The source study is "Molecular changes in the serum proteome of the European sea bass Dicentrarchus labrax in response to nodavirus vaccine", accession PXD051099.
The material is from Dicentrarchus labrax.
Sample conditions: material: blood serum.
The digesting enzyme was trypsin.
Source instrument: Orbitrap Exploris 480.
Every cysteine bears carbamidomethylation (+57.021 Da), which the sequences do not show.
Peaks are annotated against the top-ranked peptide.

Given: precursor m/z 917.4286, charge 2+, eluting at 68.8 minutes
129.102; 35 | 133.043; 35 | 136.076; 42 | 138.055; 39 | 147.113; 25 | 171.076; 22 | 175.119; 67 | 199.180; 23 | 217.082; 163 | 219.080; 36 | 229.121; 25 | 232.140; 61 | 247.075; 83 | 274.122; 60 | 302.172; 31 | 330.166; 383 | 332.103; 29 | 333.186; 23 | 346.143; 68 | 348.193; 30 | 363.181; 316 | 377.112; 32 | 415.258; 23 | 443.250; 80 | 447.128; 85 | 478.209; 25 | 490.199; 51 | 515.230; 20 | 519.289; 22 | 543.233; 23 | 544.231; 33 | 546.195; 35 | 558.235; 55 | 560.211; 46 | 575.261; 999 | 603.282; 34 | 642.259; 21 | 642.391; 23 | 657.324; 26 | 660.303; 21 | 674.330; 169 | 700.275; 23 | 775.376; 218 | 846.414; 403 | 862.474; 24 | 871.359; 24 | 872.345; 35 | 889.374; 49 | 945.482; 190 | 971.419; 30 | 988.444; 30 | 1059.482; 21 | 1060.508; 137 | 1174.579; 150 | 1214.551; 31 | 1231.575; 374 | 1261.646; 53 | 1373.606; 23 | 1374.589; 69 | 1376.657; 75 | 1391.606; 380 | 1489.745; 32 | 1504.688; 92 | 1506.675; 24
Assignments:
* 133.043 = immonium C(cam)
* 175.119 = y1
* 217.082 = b2
* 219.080 = internal DM-CO
* 229.121 = internal DI
* 232.140 = y2
* 247.075 = internal DM
* 274.122 = internal LC
* 302.172 = a3
* 330.166 = b3
* 332.103 = internal CGN
* 363.181 = y3
* 415.258 = a4
* 443.250 = b4
* 447.128 = internal CGND
* 478.209 = y4
* 558.235 = y5-NH3
* 575.261 = y5
* 603.282 = b5
* 660.303 = b6
* 674.330 = y6
* 775.376 = y7
* 846.414 = y8
* 871.359 = b8-H2O
* 872.345 = b8-NH3
* 889.374 = b8
* 945.482 = y9
* 971.419 = b9-NH3
* 988.444 = b9
* 1059.482 = b10
* 1060.508 = y10
* 1214.551 = y12-NH3
* 1231.575 = y12
* 1373.606 = y13-H2O
* 1374.589 = y13-NH3
* 1391.606 = y13
* 1504.688 = y14
First choice: TDILCGNDVATVPDMGR
Probability: 0.99
Alternative assignments: none
Elemental formula: C74H124N22O28S2
Calculated mass: 1832.8397 Da
Bond coverage: 15 of 16
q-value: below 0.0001
Source protein: Alpha-2-macroglobulin (LOC127362918, A0A8P4G962)
Residues: 928-944
Measured neutral mass: 1832.843 Da